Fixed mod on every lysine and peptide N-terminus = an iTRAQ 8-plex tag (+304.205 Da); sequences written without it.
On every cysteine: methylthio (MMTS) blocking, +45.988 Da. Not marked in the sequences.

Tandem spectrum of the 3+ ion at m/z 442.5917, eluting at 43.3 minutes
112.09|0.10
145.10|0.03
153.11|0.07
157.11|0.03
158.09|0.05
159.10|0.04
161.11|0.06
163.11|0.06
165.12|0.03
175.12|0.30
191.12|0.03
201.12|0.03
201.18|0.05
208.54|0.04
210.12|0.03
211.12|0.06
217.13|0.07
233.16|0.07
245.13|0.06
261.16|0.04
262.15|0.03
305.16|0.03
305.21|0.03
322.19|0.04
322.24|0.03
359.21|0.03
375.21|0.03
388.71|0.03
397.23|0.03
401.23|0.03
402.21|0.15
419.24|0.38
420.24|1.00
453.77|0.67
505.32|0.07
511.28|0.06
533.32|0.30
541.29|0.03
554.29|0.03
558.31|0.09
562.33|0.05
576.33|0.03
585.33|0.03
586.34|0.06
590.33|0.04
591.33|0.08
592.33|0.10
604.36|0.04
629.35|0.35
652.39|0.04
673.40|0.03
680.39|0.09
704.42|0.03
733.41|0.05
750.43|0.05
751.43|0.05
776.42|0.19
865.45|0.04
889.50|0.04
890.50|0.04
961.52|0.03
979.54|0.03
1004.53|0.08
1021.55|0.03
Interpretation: DLFARPFR (99%)
Mods: only the fixed ones | Formula: C55[13C]7H96N17[15N]O14 | Theoretical neutral mass: 1324.7559 Da | Mass error: -1.9 ppm | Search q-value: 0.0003 | Neutral mass: 1324.753 Da | Order not shown by the fragments: none
Explained peaks:
- y1, 175.12
- y2, 322.19
- y3, 419.24
- y3++, 210.12
- y6++, 397.23
- y7++, 453.77
- b1, 420.24
- b2, 533.32
- b3, 680.39
- b4, 751.43
- b7++, 576.33
- y1-H2O, 157.11
- y1-NH3, 158.09
- y2-NH3, 305.16
- y3-H2O, 401.23
- y3-NH3, 402.21
- y4-NH3, 558.31
- y5-NH3, 629.35
- y6-NH3, 776.42
- y6-NH3++, 388.71
- y7-NH3, 889.50
- b4-H2O, 733.41
- b5-NH3, 890.50
- a2, 505.32
- a3, 652.39
- internal-PF-CO, 217.13
- internal-LF-CO, 233.16
- internal-PF, 245.13
- internal-LF, 261.16
- internal-FAR, 375.21
- imm. R-NH3, 112.09
- tag ion, 305.21

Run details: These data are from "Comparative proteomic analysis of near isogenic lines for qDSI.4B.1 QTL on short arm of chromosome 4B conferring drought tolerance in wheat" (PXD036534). The specimen is from Triticum aestivum. Near-isogenic wheat lines differing at the drought tolerance QTL qDSI.4B.1 on chromosome 4BS (tolerant versus susceptible isolines) were grown under well-watered or drought stress conditions, and flag leaves were sampled 7 days after anthesis. Leaf proteomes were compared by iTRAQ 8-plex labelling to find proteins behind the tolerance, with three biological replicates. Sample details: strain: near-isogenic line pair qDSI.4B.1-8; material: flag leaf; time: 7 days after anthesis; fraction: 8. enzyme=trypsin. Spectra were acquired on Q Exactive HF.